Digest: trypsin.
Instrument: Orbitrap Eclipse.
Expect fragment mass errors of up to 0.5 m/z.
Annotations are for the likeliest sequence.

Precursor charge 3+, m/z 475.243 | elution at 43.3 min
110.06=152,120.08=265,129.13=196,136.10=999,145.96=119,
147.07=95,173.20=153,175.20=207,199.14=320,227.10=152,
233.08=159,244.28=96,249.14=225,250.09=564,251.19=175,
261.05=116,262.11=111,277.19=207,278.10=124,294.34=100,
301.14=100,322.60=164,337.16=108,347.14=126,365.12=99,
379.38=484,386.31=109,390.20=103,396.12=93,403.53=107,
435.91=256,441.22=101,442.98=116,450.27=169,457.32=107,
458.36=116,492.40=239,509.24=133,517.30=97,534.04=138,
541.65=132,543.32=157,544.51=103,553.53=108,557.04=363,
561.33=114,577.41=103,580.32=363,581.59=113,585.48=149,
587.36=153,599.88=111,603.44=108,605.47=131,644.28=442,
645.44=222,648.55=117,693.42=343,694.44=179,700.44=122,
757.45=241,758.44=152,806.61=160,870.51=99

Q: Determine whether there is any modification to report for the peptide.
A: Yes. The peptide carries the following: oxidation on M9.

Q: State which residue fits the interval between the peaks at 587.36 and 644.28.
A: The gap equals 56.92 and corresponds to glycine (G), which has a residue mass of 57.02.

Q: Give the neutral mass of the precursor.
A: 1422.707 Da, found by subtracting 1.00728 from the m/z and multiplying the difference by 3.

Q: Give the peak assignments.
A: imm. H = 110.06, imm. Y = 136.10, y1 = 175.20, a2 = 250.09, y4++ = 294.34, y6++ = 379.38, y7++ = 435.91, b3 = 441.22, y3 = 450.27, y8++ = 492.40, b9++ = 561.33, y4 = 587.36, y5 = 644.28, y5 iso1 = 645.44, y6 = 757.45, y6 iso1 = 758.44, y7 = 870.51

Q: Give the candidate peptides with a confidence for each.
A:
1) NYYLILGHM[Oxidation]QR | confident

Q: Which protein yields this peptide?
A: DnaJ family Sec63 protein (TGME49_260630, S8F1F1), residues 320 to 330.

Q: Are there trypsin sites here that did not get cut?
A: No.

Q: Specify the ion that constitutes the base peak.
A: m/z 136.10 is imm. Y: the immonium ion of tyrosine.

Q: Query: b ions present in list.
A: b3 and b9.